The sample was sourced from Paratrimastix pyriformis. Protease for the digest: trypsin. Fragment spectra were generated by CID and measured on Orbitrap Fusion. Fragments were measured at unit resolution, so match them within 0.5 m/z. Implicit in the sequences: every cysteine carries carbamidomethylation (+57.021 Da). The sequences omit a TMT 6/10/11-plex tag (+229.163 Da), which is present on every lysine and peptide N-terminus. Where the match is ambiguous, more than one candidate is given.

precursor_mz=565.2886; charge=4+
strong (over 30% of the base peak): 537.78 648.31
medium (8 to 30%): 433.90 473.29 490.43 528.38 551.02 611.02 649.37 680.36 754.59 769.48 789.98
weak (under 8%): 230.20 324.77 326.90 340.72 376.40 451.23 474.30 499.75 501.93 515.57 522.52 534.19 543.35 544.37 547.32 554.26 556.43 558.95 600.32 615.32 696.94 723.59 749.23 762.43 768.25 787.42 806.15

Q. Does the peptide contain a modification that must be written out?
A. Modifications to report: none.

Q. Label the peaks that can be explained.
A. b12+++ = 537.78, y6 = 648.31, b6++ = 433.90, y6 isotope = 649.37, y14++ = 789.98, b4 or b10++ = 680.36, y13++ = 754.59, b3 = 543.35, y12++ = 696.94, y7 = 762.43, b4++ = 340.72, y11++ = 615.32

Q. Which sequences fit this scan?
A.
1) LVTHADYVACHNPGYVGR (prob. 99%)

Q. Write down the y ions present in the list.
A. y6, y7, y11, y12, y13 and y14.

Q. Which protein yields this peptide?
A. pyruvate dehydrogenase (NADP(+)) (B0F472), residues 478 to 495; it is shared, with other genes numbering 1.

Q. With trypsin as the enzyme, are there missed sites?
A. Zero missed sites.

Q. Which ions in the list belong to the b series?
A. b3, b4, b6 and b12.